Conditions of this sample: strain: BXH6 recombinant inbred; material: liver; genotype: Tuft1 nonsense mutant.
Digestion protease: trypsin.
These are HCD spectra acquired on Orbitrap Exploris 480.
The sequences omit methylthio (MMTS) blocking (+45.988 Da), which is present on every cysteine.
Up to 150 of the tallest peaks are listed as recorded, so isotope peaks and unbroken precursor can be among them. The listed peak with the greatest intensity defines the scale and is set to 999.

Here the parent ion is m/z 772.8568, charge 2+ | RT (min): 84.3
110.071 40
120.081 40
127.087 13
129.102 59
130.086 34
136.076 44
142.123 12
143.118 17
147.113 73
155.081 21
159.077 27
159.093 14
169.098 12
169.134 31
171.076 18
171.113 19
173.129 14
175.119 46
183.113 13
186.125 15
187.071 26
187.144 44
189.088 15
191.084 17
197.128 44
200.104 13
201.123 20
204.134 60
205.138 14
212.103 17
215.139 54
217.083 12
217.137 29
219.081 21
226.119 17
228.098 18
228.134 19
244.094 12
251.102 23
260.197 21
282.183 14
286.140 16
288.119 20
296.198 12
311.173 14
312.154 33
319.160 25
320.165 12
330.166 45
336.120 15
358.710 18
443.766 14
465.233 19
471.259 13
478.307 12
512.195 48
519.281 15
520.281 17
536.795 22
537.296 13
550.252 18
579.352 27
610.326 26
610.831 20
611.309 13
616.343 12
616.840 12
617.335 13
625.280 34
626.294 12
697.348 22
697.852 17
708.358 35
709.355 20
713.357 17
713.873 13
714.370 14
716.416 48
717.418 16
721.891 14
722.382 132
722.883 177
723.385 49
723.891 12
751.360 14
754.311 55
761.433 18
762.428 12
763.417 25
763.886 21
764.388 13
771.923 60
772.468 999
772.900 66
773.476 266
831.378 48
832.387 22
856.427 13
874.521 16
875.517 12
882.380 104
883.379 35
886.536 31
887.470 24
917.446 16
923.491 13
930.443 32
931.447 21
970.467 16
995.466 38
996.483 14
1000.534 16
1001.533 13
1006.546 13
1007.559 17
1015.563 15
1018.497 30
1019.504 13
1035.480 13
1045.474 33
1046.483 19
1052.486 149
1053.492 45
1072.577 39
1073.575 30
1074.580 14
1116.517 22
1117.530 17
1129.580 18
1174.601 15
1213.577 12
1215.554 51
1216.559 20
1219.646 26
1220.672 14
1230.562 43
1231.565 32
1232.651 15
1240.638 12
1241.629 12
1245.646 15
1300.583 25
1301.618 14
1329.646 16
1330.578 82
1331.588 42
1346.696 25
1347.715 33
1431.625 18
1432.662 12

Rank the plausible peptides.
LTDYGLQEISTCR (99%)

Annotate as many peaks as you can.
136.076 is immonium Y, 175.119 is y1, 187.144 is a2, 197.128 is b2-H2O, 215.139 is b2, 312.154 is b3-H2O, 330.166 is b3, 336.120 is internal-DYG, 512.195 is y4, 550.252 is b5, 625.280 is y5, 882.380 is y7, 883.379 is y7 iso1, 995.466 is y8, 1052.486 is y9, 1053.492 is y9 iso1, 1215.554 is y10, 1216.559 is y10 iso1, 1330.578 is y11, 1331.588 is y11 iso1, 1431.625 is y12